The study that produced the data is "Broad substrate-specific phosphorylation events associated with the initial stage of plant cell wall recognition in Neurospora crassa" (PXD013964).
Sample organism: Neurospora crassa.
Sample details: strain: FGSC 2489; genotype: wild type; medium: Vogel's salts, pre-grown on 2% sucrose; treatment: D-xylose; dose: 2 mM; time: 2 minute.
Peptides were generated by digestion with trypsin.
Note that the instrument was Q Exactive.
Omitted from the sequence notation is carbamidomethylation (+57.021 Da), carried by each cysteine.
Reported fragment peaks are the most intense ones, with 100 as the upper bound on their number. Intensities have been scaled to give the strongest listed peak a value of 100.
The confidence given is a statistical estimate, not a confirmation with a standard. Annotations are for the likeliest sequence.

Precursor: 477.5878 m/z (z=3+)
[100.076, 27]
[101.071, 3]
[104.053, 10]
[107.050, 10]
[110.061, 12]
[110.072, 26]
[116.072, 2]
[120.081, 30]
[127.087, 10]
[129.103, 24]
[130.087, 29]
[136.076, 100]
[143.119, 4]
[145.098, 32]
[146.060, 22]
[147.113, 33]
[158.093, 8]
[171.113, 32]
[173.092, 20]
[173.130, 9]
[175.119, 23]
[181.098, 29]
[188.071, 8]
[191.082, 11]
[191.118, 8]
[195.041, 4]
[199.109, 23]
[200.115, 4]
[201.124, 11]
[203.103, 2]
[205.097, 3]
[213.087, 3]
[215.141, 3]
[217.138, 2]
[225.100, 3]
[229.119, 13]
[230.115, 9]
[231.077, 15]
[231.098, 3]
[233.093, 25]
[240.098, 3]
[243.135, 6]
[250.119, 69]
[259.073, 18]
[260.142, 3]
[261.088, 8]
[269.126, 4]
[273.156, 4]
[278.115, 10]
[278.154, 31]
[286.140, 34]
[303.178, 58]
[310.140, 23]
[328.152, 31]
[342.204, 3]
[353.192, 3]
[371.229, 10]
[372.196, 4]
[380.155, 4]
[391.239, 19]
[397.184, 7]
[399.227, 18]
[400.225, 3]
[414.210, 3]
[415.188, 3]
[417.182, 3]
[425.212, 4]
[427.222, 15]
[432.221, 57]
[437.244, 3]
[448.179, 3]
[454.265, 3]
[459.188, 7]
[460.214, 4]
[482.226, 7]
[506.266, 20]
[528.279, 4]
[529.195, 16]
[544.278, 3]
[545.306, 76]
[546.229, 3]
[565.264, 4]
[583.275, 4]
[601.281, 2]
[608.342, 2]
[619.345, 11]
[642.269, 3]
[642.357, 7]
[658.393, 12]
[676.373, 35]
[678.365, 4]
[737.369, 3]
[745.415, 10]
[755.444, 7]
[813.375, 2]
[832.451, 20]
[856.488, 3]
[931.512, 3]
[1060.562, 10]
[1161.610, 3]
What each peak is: y1 +R 175.119 | y2 +Q 303.178 | y3 +E 432.221 | y4 +L 545.306 | y4(2+) 273.156 | y5 +I 658.393 | y6 +S 745.415 | y7 +S 832.451 | y8 +V 931.512 | y9 +E 1060.562 | y10 +T 1161.610 | b2 +AT 173.092 | y1-NH3 158.093 | y3-H2O 414.210 | y4-NH3 528.279 | b5-H2O 482.226 | a2 145.098 | int. PTE-H2O 310.140 | int. PTE 328.152 | int. PTEV 427.222 | int. PTEVSS 601.281 | imm(Q) 101.071
Candidate sequences:
  ATPTEVSSILEQR | confident, 99%
Modifications: none; Molecular formula: C60H103N17O23; Explained intensity: 30%; Protein: ATP synthase subunit alpha, mitochondrial (atp-1, P37211); Position in protein: 44-56; Measured neutral mass: 1429.742 Da